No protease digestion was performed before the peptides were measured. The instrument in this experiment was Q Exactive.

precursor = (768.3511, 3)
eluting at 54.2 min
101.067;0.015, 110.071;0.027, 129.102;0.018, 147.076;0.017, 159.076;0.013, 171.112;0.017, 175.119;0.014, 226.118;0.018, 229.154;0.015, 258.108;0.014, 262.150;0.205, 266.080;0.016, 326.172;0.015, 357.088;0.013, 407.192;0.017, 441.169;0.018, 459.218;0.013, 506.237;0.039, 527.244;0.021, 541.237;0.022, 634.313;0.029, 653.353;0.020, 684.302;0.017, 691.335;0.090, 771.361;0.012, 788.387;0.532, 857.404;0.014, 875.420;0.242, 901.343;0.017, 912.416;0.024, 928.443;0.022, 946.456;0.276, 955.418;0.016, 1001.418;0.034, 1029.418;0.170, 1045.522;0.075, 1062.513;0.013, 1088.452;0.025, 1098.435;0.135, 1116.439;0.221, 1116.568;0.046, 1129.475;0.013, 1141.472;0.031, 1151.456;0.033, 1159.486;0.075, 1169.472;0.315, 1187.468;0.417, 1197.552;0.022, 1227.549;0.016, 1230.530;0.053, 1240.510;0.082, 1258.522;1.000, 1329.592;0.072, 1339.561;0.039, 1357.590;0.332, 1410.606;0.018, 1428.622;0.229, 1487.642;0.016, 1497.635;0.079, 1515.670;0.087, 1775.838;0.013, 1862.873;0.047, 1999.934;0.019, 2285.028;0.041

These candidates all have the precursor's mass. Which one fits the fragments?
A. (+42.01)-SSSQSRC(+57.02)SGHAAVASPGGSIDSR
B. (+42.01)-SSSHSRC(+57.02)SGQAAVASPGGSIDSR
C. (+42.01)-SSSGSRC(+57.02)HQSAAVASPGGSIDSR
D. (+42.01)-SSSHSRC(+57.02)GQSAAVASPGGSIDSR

Final answer: D, (+42.01)-SSSHSRC(+57.02)GQSAAVASPGGSIDSR. Tally of matched b and y ions: 16 for A, 20 for B, 19 for C and 22 for D.

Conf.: near certain, 99%
Matched peaks: 175.119 y1 | 262.150 y2 | 634.313 y6 | 691.335 y7 | 788.387 y8 | 875.420 y9 | 946.456 y10 | 1045.522 y11 | 1116.568 y12 | 1775.838 y18 | 1862.873 y19 | 1999.934 y20 | 441.169 b4 | 684.302 b6 | 901.343 b8 | 1029.418 b9 | 1116.439 b10 | 1187.468 b11 | 1258.522 b12 | 1357.590 b13 | 1428.622 b14 | 1515.670 b15 | 771.361 y8-NH3 | 857.404 y9-H2O | 928.443 y10-H2O | 1098.435 b10-H2O | 1169.472 b11-H2O | 1240.510 b12-H2O | 1339.561 b13-H2O | 1410.606 b14-H2O | 1497.635 b15-H2O | 955.418 b20-NH3++ | 1001.418 a9 | 1088.452 a10 | 1159.486 a11 | 1230.530 a12 | 1329.592 a13 | 159.076 int SA | 171.112 int AV | 527.244 int PGGSID | 110.071 immonium H